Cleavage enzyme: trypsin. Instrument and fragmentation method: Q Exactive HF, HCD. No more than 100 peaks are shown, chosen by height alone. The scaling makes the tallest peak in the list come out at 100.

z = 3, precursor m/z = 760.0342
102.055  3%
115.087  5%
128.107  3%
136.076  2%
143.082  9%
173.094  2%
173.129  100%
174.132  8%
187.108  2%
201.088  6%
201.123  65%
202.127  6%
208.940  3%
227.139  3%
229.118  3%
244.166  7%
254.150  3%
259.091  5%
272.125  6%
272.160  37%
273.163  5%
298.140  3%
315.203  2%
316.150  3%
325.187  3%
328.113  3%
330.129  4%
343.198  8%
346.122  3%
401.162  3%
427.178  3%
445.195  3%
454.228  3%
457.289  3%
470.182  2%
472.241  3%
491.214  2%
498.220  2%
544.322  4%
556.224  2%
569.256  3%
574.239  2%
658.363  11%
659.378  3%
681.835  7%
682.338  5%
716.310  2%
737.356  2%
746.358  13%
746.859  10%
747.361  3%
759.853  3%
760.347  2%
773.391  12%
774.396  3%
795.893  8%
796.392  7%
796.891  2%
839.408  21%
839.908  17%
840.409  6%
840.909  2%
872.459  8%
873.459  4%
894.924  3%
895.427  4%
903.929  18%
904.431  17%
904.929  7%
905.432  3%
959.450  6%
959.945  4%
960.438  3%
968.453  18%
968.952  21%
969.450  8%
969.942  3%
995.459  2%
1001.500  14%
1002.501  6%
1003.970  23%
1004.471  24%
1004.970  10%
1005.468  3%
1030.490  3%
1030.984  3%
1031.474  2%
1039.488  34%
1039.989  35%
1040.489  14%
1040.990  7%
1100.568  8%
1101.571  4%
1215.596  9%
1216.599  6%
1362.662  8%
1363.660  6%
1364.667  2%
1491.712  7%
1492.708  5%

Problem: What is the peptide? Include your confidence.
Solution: SLAAEESVEFDVEVDNSGRPK, almost certain, 99%

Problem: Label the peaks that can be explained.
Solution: immonium E at 102.055; int. AA-CO at 115.087; int. AA at 143.082; a2 at 173.129; a2 isotope at 174.132; int. SV at 187.108; int. AE at 201.088; b2 at 201.123; b2 isotope at 202.127; y2-NH3 at 227.139; int. VE at 229.118; y2 at 244.166; b3-H2O at 254.150; int. EE at 259.091; int. AAE at 272.125; b3 at 272.160; b3 isotope at 273.163; int. ESV-H2O at 298.140; a4 at 315.203; int. ESV at 316.150; b4-H2O at 325.187; int. EES-H2O at 328.113; int. AEE at 330.129; b4 at 343.198; int. EES at 346.122; int. EESV at 445.195; b5-H2O at 454.228; y4 at 457.289; b5 at 472.241; int. VEFD at 491.214; y5 at 544.322; y6 at 658.363; y12 2+ at 681.835; y12 2+ isotope at 682.338; y13-H2O 2+ at 737.356; y13 2+ at 746.358; y13 2+ isotope at 746.859; y13 2+ 2nd isotope at 747.361; y7 at 773.391; y7 isotope at 774.396; y14 2+ at 795.893; y14 2+ isotope at 796.392; y14 2+ 2nd isotope at 796.891; y15 2+ at 839.408; y15 2+ isotope at 839.908; y15 2+ 2nd isotope at 840.409; y15 2+ 3rd isotope at 840.909; y8 at 872.459; y8 isotope at 873.459; y16-H2O 2+ at 894.924; y16-H2O 2+ isotope at 895.427; y16 2+ at 903.929; y16 2+ isotope at 904.431; y16 2+ 2nd isotope at 904.929; y16 2+ 3rd isotope at 905.432; y17-H2O 2+ at 959.450; y17-H2O 2+ isotope at 959.945; y17-H2O 2+ 2nd isotope at 960.438; y17 2+ at 968.453; y17 2+ isotope at 968.952; y17 2+ 2nd isotope at 969.450; y18-NH3 2+ at 995.459; y9 at 1001.500; y9 isotope at 1002.501; y18 2+ at 1003.970; y18 2+ isotope at 1004.471; y18 2+ 2nd isotope at 1004.970; y18 2+ 3rd isotope at 1005.468; y19-H2O 2+ at 1030.490; y19-H2O 2+ isotope at 1030.984; y19 2+ at 1039.488; y19 2+ isotope at 1039.989; y19 2+ 2nd isotope at 1040.489; y19 2+ 3rd isotope at 1040.990; y10 at 1100.568; y10 isotope at 1101.571; y11 at 1215.596; y11 isotope at 1216.599; y12 at 1362.662; y12 isotope at 1363.660; y12 2nd isotope at 1364.667; y13 at 1491.712; y13 isotope at 1492.708

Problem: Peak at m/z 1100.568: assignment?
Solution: Ion: y10. m/z: 1100.568. Corresponds to the last 10 residues (VEVDNSGRPK), charge 1+.

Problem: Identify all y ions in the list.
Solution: y2, y4, y5, y6, y7, y8, y9, y10, y11, y12, y13, y14, y15, y16, y17, y18 and y19.

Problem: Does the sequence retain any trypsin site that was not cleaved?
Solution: Missed sites: 0.